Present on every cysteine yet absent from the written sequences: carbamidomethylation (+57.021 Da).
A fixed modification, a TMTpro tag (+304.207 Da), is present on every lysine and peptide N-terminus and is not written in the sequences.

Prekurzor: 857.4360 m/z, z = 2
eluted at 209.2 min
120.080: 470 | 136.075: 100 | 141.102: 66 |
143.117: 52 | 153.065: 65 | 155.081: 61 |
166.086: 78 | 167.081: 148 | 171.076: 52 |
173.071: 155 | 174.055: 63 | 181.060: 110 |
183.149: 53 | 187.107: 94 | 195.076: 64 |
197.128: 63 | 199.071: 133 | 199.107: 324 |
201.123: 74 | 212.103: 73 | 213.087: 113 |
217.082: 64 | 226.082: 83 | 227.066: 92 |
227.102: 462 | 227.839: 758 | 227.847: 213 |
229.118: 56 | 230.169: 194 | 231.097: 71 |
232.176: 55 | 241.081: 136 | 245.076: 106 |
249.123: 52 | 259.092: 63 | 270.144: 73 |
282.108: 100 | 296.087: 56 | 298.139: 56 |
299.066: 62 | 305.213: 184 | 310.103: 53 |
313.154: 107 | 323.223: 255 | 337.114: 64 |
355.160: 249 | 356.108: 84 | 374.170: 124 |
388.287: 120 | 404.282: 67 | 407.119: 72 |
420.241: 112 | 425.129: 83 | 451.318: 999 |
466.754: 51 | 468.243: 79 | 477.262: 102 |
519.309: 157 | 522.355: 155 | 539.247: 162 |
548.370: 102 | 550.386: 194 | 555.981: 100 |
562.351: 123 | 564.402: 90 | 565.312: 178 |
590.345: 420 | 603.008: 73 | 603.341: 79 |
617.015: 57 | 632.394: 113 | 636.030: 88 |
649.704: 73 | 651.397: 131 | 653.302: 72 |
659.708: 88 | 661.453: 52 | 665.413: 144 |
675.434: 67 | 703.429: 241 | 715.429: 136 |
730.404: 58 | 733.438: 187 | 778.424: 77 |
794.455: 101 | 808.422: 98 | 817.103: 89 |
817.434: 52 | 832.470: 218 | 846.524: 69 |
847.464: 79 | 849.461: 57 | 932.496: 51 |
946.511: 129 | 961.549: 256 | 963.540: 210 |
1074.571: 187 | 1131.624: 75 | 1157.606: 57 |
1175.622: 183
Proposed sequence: DGLLENQTPEFF
Probability: 99%
Also possible: none
PTMs: only the fixed ones
Molecular formula: C72[13C]7H117N15[15N]2O25
Calculated mass: 1712.8582 Da
Cleavages seen: 10 of 11
Precursor neutral mass: 1712.857 Da
Cleavage: one end was not made by the enzyme
Assigned peaks: 120.080 is imm(F), 166.086 is y1+, 305.213 is tag ion, 313.154 is y2+, 420.241 is b1+, 477.262 is b2+, 539.247 is y4+, 562.351 is a3+, 590.345 is b3+, 675.434 is a4+, 703.429 is b4+, 832.470 is b5+, 946.511 is b6+, 1074.571 is b7+, 1157.606 is b8-H2O+, 1175.622 is b8+

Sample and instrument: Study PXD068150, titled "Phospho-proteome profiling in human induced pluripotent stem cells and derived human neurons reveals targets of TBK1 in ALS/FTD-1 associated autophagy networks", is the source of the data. The sample material stems from Homo sapiens. Enzyme: trypsin. Spectra were acquired by HCD fragmentation.